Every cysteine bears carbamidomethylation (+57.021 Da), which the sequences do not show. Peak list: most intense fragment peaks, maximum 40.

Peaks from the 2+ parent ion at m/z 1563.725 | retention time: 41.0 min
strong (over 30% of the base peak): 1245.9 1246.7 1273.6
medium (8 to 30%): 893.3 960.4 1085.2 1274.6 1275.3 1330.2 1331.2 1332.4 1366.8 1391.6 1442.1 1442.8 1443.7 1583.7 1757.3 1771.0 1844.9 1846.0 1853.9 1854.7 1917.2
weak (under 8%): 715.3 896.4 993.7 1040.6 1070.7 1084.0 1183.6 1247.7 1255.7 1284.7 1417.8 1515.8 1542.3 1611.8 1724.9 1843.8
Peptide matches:
1. AGDPGAPAPPEPPEPCALEPPSVGPCQFER (prob. 0.90)
PTMs: only the fixed ones; Chemical formula: C136H204N36O45S2; Theoretical neutral mass: 3125.4223 Da; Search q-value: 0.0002; Protein's organism: Rattus norvegicus; Order not fixed by the main ion series: A1-D3, P4-A8, P9-E11, P12-E14, P15-A17, P20-V23, G24-R30
Interpreted peaks: y7 893.3; y11 1273.6; y13 1515.8; y16 1843.8; y19(2+) 1084.0; y22(2+) 1245.9; y27(2+) 1442.1; b11 960.4; b17 1611.8; b18 1724.9; b19 1853.9; a17 1583.7; y11 iso1 1274.6; b19 iso1 1854.7

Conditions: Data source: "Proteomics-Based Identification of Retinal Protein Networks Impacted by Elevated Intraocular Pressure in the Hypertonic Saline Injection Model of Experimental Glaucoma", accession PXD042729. Derived from Rattus norvegicus. Sample conditions: strain: Brown Norway; material: retina. Enzyme used for proteolysis: trypsin. The peptides were measured on LTQ Orbitrap Velos. Fragment tolerance: 0.5 m/z.